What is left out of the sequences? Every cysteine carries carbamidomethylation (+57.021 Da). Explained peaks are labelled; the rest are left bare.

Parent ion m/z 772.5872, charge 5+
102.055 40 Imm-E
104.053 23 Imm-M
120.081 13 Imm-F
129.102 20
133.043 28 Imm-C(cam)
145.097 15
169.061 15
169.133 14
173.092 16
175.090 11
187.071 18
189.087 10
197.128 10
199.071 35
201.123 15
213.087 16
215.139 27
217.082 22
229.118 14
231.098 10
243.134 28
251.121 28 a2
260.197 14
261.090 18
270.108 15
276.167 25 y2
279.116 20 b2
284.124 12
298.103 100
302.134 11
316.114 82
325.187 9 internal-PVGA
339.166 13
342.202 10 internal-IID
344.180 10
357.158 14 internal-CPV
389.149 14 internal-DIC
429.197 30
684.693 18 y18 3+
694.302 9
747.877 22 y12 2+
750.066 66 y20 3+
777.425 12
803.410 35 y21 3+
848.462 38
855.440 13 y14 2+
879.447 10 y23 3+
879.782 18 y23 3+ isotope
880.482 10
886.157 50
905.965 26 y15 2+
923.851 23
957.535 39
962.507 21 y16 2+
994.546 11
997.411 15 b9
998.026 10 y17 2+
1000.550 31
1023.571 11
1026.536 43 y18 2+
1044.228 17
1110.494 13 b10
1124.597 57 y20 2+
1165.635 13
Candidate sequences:
  MFMSELSGNIIDICPVGALTSKPYAFTARPWETR (90%)
PTMs: only the fixed ones | Calculated mass: 3857.8943 Da | Error: +1.4 ppm | Share of listed intensity explained: 41% | Source protein: NADH-ubiquinone oxidoreductase 75 kDa subunit, mitochondrial (NDUFS1, P28331) | Measured neutral mass: 3857.900 Da | Stretches of unproven order: M1-F2, M3-N9, D12-I13, P15-V16, S21-K22, P23-E32, T33-R34

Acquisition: The biological material was derived from Homo sapiens. Sample conditions: material: right atrium biopsy; clinical group: mitral valve regurgitation; fraction: 6. Peptides were produced with trypsin as the protease. The spectra come from Q Exactive, and fragmentation was by HCD.